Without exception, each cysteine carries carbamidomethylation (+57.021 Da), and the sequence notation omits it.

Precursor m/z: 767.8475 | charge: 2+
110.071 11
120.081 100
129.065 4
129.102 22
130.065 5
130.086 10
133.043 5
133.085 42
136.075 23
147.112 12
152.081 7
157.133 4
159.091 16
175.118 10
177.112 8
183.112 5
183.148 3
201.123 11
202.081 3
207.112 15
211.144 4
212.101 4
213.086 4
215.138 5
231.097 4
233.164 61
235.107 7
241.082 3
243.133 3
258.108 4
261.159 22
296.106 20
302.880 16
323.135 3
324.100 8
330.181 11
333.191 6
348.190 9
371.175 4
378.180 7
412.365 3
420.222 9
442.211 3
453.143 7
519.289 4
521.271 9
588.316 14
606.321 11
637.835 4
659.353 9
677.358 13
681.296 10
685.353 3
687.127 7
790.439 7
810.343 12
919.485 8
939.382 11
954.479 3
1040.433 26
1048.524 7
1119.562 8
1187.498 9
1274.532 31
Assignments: y1 at 147.112; y2 at 333.191; y3 at 420.222; y4 at 521.271; y5 at 681.296; y6 at 810.343; y7 at 939.382; y8 at 1040.433; y9 at 1187.498; y10 at 1274.532; b2 at 261.159; b3 at 348.190; y1-H2O at 129.102; y1-NH3 at 130.086; b3-H2O at 330.181; a2 at 233.164; internal-LS-H2O at 183.112; internal-LS at 201.123; internal-SF-CO at 207.112; internal-TE-H2O at 213.086; internal-TE at 231.097; internal-SF at 235.107; imm. F at 120.081; imm. C(cam) at 133.043; imm. W at 159.091
Best hit: FLSFTEECTSWK
P(correct): 99%
Bond coverage: 10 of 11
Source protein: von Willebrand factor A domain-containing protein 8 (Vwa8, Q8CC88)
Stretches of unproven order: F1-L2

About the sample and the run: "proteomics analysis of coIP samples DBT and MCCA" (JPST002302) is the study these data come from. Organism of origin: Mus musculus. Sample conditions: treatment: anti-MCCA antibody pull-down. Proteolysis: trypsin. Mass spectrometer Q Exactive, fragmentation HCD.